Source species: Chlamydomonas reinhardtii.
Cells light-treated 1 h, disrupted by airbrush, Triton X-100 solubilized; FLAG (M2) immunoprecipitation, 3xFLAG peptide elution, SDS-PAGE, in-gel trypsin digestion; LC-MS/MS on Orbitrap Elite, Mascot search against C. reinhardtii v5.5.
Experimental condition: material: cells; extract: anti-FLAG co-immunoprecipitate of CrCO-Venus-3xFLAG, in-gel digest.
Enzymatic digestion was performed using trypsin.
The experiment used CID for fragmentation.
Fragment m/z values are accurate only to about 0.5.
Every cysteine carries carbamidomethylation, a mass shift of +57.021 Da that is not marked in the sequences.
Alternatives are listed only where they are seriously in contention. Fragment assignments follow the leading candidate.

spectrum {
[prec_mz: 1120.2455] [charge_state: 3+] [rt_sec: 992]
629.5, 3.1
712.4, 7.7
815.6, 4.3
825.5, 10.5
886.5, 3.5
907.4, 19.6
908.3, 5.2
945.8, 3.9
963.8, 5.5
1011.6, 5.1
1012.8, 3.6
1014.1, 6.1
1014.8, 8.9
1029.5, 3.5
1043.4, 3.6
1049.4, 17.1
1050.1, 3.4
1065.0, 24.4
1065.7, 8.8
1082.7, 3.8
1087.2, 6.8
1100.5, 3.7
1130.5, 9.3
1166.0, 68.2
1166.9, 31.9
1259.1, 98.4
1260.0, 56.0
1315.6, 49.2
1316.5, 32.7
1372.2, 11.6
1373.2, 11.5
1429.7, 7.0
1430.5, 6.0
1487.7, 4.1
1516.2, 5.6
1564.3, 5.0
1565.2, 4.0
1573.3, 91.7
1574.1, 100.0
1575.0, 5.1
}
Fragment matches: none made
Candidate sequences: no peptide assigned